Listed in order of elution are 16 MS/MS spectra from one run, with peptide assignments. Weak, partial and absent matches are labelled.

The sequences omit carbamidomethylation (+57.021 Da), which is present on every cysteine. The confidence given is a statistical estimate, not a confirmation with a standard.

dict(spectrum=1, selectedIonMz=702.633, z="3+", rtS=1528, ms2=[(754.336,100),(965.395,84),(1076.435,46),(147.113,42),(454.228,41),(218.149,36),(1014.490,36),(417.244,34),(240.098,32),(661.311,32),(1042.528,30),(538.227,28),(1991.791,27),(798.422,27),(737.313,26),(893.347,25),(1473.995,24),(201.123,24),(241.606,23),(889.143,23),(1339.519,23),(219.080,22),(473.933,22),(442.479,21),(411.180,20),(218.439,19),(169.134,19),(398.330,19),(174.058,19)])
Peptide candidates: {"GAPVEQDGMQQGSCEDAQAK": 0.90}
Ions assigned: 147.113 (y1), 218.149 (y2), 417.244 (y4), 661.311 (y6), 411.180 (y7(2+)), 965.395 (y9), 454.228 (b5), 754.336 (b8), 201.123 (y2-NH3), 1076.435 (y10-NH3), 538.227 (y10-H2O(2+)), 737.313 (b8-NH3)

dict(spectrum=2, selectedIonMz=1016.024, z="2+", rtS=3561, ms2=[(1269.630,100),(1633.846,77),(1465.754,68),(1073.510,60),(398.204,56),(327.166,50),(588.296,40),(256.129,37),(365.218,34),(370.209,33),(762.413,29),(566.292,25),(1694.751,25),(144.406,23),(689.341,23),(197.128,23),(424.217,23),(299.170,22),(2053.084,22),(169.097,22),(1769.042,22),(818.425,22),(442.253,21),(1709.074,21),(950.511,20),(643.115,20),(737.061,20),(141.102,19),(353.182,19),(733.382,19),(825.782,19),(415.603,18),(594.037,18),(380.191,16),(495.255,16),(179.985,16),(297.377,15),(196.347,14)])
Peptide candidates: {"APSAAPAPVPVPASETPSAADK": 0.90}
Ions assigned: 588.296 (y6), 689.341 (y7), 1073.510 (y11), 1269.630 (y13), 1465.754 (y15), 733.382 (y15(2+)), 1633.846 (y17), 169.097 (b2), 256.129 (b3), 327.166 (b4), 398.204 (b5), 495.255 (b6), 566.292 (b7), 762.413 (b9), 380.191 (b5-H2O), 141.102 (a2), 299.170 (a4), 370.209 (a5), 197.128 (internal-PV), 365.218 (internal-PAPV), 424.217 (internal-PSAAP)

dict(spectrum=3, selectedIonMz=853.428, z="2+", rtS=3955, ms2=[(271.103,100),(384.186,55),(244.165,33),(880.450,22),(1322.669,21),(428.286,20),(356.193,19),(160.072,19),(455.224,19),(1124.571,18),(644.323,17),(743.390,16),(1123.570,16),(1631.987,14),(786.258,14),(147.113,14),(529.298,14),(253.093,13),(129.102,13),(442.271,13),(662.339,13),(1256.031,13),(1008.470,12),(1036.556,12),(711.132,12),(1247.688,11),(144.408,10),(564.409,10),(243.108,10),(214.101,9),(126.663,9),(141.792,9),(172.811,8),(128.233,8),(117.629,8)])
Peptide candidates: {"(fo)-NQIAQSGVHVDVDAPK": 0.90}
Ions assigned: 147.113 (y1), 244.165 (y2), 529.298 (y5), 644.323 (y6), 743.390 (y7), 880.450 (y8), 1123.570 (y11), 1322.669 (y13), 271.103 (b2), 384.186 (b3), 455.224 (b4), 129.102 (y1-H2O), 253.093 (b2-H2O), 243.108 (a2), 356.193 (a3), 1124.571 (y11+i)

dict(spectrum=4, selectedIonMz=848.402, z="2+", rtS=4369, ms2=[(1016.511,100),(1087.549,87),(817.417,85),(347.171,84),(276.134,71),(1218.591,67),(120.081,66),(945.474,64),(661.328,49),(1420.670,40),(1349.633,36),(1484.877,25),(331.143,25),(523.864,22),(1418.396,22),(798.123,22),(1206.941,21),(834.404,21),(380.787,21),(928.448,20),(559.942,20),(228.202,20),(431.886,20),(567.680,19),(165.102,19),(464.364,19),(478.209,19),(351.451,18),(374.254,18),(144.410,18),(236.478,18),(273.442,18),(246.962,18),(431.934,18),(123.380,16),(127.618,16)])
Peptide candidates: {"FQAMMAAQGVANETAR": 0.75, "other": 0.25}
Ions assigned: 661.328 (y6), 817.417 (y8), 945.474 (y9), 1016.511 (y10), 1087.549 (y11), 1218.591 (y12), 1349.633 (y13), 1420.670 (y14), 276.134 (b2), 347.171 (b3), 478.209 (b4), 928.448 (y9-NH3), 331.143 (internal-QAM), 120.081 (Imm-F)

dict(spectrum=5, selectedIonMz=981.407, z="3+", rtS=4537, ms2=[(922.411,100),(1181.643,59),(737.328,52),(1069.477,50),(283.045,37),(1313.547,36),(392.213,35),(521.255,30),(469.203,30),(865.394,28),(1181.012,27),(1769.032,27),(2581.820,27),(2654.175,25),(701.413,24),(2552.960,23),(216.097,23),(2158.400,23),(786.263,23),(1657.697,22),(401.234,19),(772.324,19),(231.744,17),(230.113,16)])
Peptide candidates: {"EGTQASEGYFSQSQEDEFGQSEESSAK": 0.90}
Ions assigned: 392.213 (y4), 521.255 (y5), 737.328 (y7), 865.394 (y8), 922.411 (y9), 1069.477 (y10), 1313.547 (y12), 469.203 (b5-H2O), 216.097 (internal-SQ), 230.113 (internal-TQ)

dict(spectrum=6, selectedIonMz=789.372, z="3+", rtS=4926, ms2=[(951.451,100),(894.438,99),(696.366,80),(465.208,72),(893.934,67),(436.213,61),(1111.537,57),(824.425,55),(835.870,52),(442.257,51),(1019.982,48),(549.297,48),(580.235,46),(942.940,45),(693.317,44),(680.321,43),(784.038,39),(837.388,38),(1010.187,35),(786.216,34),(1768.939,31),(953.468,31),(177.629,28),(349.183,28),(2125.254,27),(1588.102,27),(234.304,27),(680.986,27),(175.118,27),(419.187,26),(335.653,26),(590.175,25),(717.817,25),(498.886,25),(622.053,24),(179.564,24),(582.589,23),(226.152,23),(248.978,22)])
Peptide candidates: {"(fo)-LGEHDIYRNEGTEQFISSSR": 0.90}
Ions assigned: 175.118 (y1), 349.183 (y3), 436.213 (y4), 549.297 (y5), 696.366 (y6), 824.425 (y7), 953.468 (y8), 1111.537 (y10), 837.388 (y14(2+)), 893.934 (y15(2+)), 951.451 (y16(2+)), 1019.982 (y17(2+)), 680.321 (y17(3+)), 465.208 (b4), 580.235 (b5), 693.317 (b6), 835.870 (b14(2+)), 419.187 (y4-NH3), 942.940 (y16-NH3(2+)), 894.438 (y15(2+)+i)

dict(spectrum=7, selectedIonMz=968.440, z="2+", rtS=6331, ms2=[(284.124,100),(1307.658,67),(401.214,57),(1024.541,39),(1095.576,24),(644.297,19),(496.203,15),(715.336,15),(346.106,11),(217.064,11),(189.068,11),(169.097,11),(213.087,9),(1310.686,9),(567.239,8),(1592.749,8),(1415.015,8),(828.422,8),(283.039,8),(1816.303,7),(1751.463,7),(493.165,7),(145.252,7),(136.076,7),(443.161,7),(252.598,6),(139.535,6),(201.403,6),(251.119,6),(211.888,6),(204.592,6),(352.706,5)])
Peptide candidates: {"(fo)-GMEPADPDAPVLAAGDPER": 0.85, "other": 0.15}
Ions assigned: 401.214 (y3), 644.297 (y6), 715.336 (y7), 828.422 (y8), 1024.541 (y10), 1095.576 (y11), 1307.658 (y13), 217.064 (b2), 346.106 (b3), 443.161 (b4), 189.068 (a2), 169.097 (internal-PA), 213.087 (internal-DP), 284.124 (internal-PAD), 496.203 (internal-PADPD), 567.239 (internal-PADPDA)

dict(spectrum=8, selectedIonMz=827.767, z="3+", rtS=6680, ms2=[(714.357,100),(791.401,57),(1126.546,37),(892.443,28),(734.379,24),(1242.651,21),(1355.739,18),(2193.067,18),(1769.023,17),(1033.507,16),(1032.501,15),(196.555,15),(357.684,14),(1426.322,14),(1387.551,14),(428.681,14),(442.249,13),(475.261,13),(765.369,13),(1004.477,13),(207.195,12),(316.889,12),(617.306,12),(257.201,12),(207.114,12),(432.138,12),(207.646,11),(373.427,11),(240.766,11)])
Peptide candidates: {"AGN(deam)ALVGHPDVPLISFTGSTATAQR": 0.75, "other": 0.25}
Ions assigned: 475.261 (y4), 734.379 (y7), 791.401 (y8), 892.443 (y9), 1126.546 (y11), 1032.501 (b11), 1242.651 (b13), 1355.739 (b14), 1033.507 (b11+i)

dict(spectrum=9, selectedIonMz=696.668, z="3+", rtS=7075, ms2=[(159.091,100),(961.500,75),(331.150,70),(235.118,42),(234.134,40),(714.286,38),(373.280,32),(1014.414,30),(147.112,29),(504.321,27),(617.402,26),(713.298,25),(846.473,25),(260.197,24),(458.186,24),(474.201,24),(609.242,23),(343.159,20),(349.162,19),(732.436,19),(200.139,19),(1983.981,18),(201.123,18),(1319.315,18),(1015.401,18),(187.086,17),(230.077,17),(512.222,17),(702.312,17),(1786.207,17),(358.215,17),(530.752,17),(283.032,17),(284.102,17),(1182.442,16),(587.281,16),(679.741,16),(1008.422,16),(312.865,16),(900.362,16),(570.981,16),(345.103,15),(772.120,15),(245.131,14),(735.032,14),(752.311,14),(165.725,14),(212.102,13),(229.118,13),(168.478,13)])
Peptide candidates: {"HPNYN(deam)SWNIDNDIMLIK": 0.90}
Ions assigned: 147.112 (y1), 260.197 (y2), 373.280 (y3), 504.321 (y4), 617.402 (y5), 732.436 (y6), 846.473 (y7), 961.500 (y8), 235.118 (b2), 349.162 (b3), 512.222 (b4), 714.286 (b6), 900.362 (b7), 1014.414 (b8), 331.150 (b3-H2O), 609.242 (b5-H2O), 201.123 (internal-ID-CO), 212.102 (internal-PN), 229.118 (internal-ID), 230.077 (internal-DN), 245.131 (internal-IM), 343.159 (internal-NID), 345.103 (internal-DND), 358.215 (internal-IML), 458.186 (internal-IDND), 474.201 (internal-NDIM), 159.091 (Imm-W)

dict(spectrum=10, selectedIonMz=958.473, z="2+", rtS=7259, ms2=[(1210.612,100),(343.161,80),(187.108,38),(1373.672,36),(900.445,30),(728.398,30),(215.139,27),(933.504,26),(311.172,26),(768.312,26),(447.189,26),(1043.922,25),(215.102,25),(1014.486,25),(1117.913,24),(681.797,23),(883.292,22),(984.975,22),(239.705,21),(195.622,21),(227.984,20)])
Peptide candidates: {"DVQLSYPVNGDGYFLTK": 0.90}
Ions assigned: 728.398 (y6), 900.445 (y8), 1014.486 (y9), 1210.612 (y11), 1373.672 (y12), 215.102 (b2), 343.161 (b3), 187.108 (a2), 215.139 (internal-LT), 311.172 (internal-PVN)

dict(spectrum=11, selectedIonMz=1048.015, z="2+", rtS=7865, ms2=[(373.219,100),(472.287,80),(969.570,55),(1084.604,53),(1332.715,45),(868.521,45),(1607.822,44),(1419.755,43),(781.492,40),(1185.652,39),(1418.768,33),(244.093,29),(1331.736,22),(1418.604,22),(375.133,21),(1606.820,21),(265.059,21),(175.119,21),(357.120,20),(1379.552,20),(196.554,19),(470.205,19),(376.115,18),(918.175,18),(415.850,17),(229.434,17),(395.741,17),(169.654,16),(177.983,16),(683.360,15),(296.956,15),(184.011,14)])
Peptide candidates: {"ENMIGMSFTN(deam)TSPLVVPTR": 0.99}
Ions assigned: 175.119 (y1), 373.219 (y3), 472.287 (y4), 781.492 (y7), 868.521 (y8), 969.570 (y9), 1084.604 (y10), 1185.652 (y11), 1332.715 (y12), 1419.755 (y13), 1607.822 (y15), 244.093 (b2), 375.133 (b3), 357.120 (b3-H2O), 470.205 (b4-H2O)

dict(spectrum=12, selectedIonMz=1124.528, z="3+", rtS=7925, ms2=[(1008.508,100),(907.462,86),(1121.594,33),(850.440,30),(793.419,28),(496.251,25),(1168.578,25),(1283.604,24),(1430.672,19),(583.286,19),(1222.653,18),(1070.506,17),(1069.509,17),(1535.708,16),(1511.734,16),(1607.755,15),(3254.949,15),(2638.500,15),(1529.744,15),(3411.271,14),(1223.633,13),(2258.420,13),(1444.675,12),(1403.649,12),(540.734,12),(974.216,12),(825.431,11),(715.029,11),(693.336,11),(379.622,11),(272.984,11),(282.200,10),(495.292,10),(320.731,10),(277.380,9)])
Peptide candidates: {"GILNN(deam)GHSFQVDFVDDTDSSTLTGGPISGTYR": 0.75, "GILN(deam)NGHSFQVDFVDDTDSSTLTGGPISGTYR": 0.15}
Too few site-determining ions to place the modification firmly.
Ions assigned, assuming the first: 496.251 (y4), 583.286 (y5), 793.419 (y7), 850.440 (y8), 907.462 (y9), 1008.508 (y10), 1121.594 (y11), 1222.653 (y12), 1511.734 (y15), 1069.509 (b10), 1168.578 (b11), 1283.604 (b12), 1430.672 (b13), 1529.744 (b14), 1535.708 (y29-H2O(2+)), 1070.506 (b10+i)

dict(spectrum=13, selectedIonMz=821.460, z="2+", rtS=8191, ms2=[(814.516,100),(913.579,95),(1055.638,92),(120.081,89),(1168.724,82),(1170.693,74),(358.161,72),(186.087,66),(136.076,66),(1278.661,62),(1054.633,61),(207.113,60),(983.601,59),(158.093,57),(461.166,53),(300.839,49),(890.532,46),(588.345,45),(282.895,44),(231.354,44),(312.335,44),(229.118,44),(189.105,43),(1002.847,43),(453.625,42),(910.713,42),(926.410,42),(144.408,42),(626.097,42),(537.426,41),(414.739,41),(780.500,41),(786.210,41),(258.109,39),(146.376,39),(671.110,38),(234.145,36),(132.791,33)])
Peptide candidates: {"LDEIEQVILVGGSIR picked at isotope +1": 0.75, "other": 0.25}
Ions assigned: 588.345 (y6), 814.516 (y8), 913.579 (y9), 1170.693 (y11), 229.118 (b2), 358.161 (b3), 158.093 (y1-NH3)

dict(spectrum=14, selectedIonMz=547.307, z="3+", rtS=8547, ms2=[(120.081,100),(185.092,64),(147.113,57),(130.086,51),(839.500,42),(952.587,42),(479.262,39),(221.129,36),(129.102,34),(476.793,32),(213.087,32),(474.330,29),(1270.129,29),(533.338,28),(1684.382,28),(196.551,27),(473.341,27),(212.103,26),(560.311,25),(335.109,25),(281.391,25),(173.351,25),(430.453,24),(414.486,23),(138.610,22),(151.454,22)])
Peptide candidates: {"DPNTFLIDHLLTLK": 0.90}
Ions assigned: 147.113 (y1), 474.330 (y4), 839.500 (y7), 952.587 (y8), 476.793 (y8(2+)), 533.338 (y9(2+)), 213.087 (b2), 129.102 (y1-H2O), 130.086 (y1-NH3), 185.092 (a2), 212.103 (internal-PN), 479.262 (internal-LIDH), 120.081 (Imm-F)

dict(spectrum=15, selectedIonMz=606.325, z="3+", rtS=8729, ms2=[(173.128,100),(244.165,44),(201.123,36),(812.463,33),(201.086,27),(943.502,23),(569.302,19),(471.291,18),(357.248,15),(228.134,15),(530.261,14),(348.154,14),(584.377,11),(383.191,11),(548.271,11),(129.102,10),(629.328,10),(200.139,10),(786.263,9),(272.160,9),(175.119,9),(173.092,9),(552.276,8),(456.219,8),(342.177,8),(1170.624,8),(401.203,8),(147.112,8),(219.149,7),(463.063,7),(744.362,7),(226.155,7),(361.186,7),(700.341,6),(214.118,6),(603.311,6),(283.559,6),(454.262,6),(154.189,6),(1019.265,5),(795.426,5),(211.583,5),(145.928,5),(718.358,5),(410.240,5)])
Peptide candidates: {"SLAEFVNIMNNLNLPK": 0.99}
Ions assigned: 147.112 (y1), 244.165 (y2), 357.248 (y3), 471.291 (y4), 584.377 (y5), 812.463 (y7), 943.502 (y8), 1170.624 (y10), 201.123 (b2), 272.160 (b3), 401.203 (b4), 548.271 (b5), 129.102 (y1-H2O), 226.155 (y2-H2O), 454.262 (y4-NH3), 795.426 (y7-NH3), 383.191 (b4-H2O), 530.261 (b5-H2O), 629.328 (b6-H2O), 744.362 (b7-NH3), 173.128 (a2), 173.092 (internal-AE-CO), 200.139 (internal-NI-CO), 201.086 (internal-AE), 214.118 (internal-VN), 228.134 (internal-NI), 342.177 (internal-NNL), 348.154 (internal-AEF), 361.186 (internal-FVN), 456.219 (internal-NNLN)

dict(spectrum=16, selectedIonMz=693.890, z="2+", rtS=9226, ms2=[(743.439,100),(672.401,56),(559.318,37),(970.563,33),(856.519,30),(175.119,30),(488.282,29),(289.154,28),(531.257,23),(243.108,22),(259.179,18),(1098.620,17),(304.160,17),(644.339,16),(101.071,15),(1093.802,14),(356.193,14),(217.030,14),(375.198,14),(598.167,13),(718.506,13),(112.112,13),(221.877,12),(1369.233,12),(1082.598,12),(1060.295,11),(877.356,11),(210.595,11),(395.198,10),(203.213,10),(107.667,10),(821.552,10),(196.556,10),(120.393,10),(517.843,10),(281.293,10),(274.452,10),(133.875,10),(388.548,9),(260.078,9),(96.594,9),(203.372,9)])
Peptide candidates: {"(fo)-FLQNLALALAER": 0.85, "other": 0.15}
Ions assigned: 175.119 (y1), 304.160 (y2), 375.198 (y3), 488.282 (y4), 559.318 (y5), 672.401 (y6), 743.439 (y7), 856.519 (y8), 970.563 (y9), 1098.620 (y10), 289.154 (b2), 531.257 (b4), 644.339 (b5), 243.108 (internal-QN), 356.193 (internal-LQN), 101.071 (Imm-Q)

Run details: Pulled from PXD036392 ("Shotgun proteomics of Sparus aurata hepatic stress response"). The material is from Sparus aurata. Experimental condition: material: liver; trial: overcrowding; time: 54 days. Enzymatic digestion was performed using trypsin. Analysis was carried out on Q Exactive.